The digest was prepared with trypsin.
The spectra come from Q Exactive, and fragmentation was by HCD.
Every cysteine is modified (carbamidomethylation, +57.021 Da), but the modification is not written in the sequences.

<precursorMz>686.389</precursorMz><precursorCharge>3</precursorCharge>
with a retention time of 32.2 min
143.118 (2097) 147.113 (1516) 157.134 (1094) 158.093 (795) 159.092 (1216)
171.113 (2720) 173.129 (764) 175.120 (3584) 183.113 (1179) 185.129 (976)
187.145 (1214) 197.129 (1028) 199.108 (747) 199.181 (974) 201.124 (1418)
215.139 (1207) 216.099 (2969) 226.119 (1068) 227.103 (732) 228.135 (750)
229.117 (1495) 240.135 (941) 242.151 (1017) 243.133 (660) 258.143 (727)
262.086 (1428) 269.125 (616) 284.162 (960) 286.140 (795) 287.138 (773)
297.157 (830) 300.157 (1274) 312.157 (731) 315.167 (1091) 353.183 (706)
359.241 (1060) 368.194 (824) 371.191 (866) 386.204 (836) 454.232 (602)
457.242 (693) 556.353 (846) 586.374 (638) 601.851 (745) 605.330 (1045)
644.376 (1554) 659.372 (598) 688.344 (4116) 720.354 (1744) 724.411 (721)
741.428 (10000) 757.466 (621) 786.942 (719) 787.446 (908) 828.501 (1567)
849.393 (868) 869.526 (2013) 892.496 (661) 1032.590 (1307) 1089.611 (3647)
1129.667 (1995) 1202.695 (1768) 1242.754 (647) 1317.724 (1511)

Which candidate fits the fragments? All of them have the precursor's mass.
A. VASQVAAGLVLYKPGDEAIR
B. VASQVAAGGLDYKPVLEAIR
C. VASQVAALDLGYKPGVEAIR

Answer: C
Matches (b and y ions) = 6 for A, 6 for B and 14 for C.

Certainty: near certain
Explained peaks:
y7: 741.428
y10: 1089.611
y1: 175.120
internal-SQ: 216.099
b2: 171.113
a2: 143.118
y8: 869.526
y11: 1202.695
y6: 644.376
y12: 1317.724
internal-LD: 229.117
internal-LD-CO: 201.124
y9: 1032.590
internal-ALD: 300.157
internal-AL-CO: 157.134
internal-SQV: 315.167
y3: 359.241
internal-VAA: 242.151
internal-AL: 185.129
b3-H2O: 240.135
y15^2 iso1: 787.446
internal-AALD: 371.191
b4: 386.204
internal-SQV-H2O: 297.157
b4-H2O: 368.194
internal-DLG: 286.140
y1-NH3: 158.093
internal-ASQ: 287.138
internal-QV: 228.135
y11^2: 601.851
b3: 258.143
y15^2: 786.942
internal-ASQ-H2O: 269.125
internal-PGVEA: 454.232